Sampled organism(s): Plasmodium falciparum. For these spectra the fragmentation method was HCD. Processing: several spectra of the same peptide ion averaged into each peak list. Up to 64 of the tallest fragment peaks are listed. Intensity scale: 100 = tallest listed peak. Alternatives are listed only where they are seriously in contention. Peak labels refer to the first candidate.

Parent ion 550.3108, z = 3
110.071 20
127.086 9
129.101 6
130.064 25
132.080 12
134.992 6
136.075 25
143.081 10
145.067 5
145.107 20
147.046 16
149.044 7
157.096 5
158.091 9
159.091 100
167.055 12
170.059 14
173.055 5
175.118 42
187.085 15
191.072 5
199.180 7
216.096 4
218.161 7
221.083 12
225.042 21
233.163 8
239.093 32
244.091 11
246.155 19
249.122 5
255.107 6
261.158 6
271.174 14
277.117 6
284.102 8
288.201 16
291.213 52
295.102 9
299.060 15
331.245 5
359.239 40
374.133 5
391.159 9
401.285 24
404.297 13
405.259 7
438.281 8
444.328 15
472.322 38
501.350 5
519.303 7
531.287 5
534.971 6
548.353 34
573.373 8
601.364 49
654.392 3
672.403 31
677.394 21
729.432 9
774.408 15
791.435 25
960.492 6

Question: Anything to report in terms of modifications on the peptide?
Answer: Yes, this peptide carries an iTRAQ 4-plex tag on the N-terminus.

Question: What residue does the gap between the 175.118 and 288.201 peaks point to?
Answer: Subtraction gives 113.083, which matches the residue mass of leucine or isoleucine (L/I) (113.084).

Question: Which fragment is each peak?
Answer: 159.091 immonium W, 601.364 b4, 175.118 y1, 359.239 b2, 472.322 b3, 548.353 y4, 672.403 b5, 791.435 y6, 401.285 y3, 677.394 y5, 145.107 intact tag, 246.155 b1, 288.201 y2, 774.408 y6-17, 444.328 a3, 271.174 y2-17, 244.091 int(NE), 391.159 int(NEF), 158.091 y1-17, 233.163 int(FI-28), 573.373 a4, 218.161 a1, 261.158 int(FI), 960.492 y7-17, 277.117 int(EF), 331.245 a2, 249.122 int(EF-28), 216.096 int(NE-28), 654.392 b5-18

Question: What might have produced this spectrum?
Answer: [iTRAQ4plex]-TLLEAWNEFIIR
Confidence: firm, 99%

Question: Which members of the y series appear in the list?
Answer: y1, y2, y3, y4, y5 and y6.